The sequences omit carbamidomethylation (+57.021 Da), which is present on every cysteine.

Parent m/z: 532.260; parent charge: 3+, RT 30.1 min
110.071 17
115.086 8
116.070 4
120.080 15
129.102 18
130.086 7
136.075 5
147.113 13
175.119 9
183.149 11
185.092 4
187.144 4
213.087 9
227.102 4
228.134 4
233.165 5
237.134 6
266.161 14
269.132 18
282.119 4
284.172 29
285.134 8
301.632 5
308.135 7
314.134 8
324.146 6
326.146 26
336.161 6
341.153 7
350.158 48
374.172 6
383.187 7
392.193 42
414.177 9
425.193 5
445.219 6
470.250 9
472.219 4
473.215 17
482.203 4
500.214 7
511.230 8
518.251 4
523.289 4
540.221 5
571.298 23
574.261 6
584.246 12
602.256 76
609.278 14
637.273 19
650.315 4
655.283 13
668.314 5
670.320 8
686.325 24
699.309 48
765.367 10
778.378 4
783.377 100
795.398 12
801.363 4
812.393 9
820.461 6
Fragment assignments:
147.113 y1
284.172 y2
470.250 y3
571.298 y4
686.325 y5
783.377 y6
392.193 y6++
326.146 b3
473.215 b4
602.256 b5
301.632 b5++
699.309 b6
350.158 b6++
812.393 b7
129.102 y1-H2O
130.086 y1-NH3
266.161 y2-H2O
668.314 y5-H2O
765.367 y6-H2O
383.187 y6-H2O++
308.135 b3-H2O
584.246 b5-H2O
341.153 b6-H2O++
445.219 a4
574.261 a5
185.092 int. PD-CO
213.087 int. PD
227.102 int. EP
285.134 int. HF
314.134 int. PDT
324.146 int. WH
374.172 int. FEP
414.177 int. HFE
425.193 int. TWH
500.214 int. PDTW
511.230 int. HFEP
540.221 int. DTWH
637.273 int. PDTWH
110.071 Imm-H
120.080 Imm-F
Top hit: STHFEPIPDTWHK
Confidence: high, 99%
PTMs: none
Molecular formula: C74H103N19O21
Explained intensity: 81%
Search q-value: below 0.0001

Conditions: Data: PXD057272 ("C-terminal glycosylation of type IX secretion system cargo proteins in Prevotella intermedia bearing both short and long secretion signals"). The specimen is from Prevotella intermedia ATCC 25611 = DSM 20706. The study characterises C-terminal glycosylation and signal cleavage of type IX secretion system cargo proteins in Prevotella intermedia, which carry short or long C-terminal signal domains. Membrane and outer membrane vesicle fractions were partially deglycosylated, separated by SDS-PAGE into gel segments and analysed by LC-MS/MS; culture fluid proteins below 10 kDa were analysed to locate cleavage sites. Recorded for this sample: strain: ATCC 25611; medium: brain-heart infusion and tryptic soy broth with hemin, vitamin K and cysteine; time: 24 h growth. The protease used was trypsin. Instrument used: Orbitrap Fusion Lumos.